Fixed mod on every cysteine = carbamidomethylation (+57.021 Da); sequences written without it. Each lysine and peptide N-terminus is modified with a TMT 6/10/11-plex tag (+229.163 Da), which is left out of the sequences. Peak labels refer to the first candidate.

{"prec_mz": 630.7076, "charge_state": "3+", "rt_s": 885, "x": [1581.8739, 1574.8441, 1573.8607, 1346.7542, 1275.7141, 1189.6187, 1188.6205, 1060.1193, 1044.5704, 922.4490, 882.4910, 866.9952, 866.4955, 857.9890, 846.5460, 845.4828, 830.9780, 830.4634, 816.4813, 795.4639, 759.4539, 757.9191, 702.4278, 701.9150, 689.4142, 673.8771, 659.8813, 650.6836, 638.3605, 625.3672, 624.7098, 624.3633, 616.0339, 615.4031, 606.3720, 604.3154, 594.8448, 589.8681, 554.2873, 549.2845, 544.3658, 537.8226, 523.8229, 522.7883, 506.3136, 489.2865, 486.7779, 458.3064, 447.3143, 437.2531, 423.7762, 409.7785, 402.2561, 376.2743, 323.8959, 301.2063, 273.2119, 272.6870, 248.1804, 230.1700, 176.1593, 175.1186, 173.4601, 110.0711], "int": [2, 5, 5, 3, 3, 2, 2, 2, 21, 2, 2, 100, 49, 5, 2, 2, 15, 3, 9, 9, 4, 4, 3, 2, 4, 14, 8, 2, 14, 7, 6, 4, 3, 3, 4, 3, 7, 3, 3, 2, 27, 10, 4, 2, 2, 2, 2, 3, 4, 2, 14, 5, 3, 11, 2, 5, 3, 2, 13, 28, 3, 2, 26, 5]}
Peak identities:
| m/z | ion |
|---|---|
| 376.2743 | y1 |
| 447.3143 | y2 |
| 544.3658 | y3 |
| 272.6870 | y3^2 |
| 615.4031 | y4 |
| 702.4278 | y5 |
| 759.4539 | y6 |
| 816.4813 | y7 |
| 1044.5704 | y9 |
| 522.7883 | y9^2 |
| 795.4639 | y12^2 |
| 301.2063 | b1 |
| 402.2561 | b2 |
| 489.2865 | b3 |
| 846.5460 | b4 |
| 423.7762 | b4^2 |
| 537.8226 | b6^2 |
| 594.8448 | b8^2 |
| 1275.7141 | b9 |
| 638.3605 | b9^2 |
| 1346.7542 | b10 |
| 673.8771 | b10^2 |
| 757.9191 | b12^2 |
| 273.2119 | a1 |
| 624.7098 | precursor-H2O^3 |
| 230.1700 | intact tag |
Proposed sequence: ATSKPMGGSAPAK (0.99)
Mods: only the fixed ones
Calculated mass: 1889.1013 Da
Precursor error: -0.2 ppm
Intensity explained: 41%
Cleavages seen: 11 of 12
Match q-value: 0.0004
Source protein: Cytoskeleton-associated protein 5 (CKAP5, Q14008)
Taxon: Homo sapiens
Measured neutral mass: 1889.101 Da

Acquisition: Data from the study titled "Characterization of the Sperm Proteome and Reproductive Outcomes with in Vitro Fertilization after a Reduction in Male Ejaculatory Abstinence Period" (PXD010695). The material is from Homo sapiens. Experimental condition: material: sperm from semen; clinical group: normal. Peptides were generated by digestion with trypsin. Spectra from Orbitrap Fusion, fragmentation method HCD.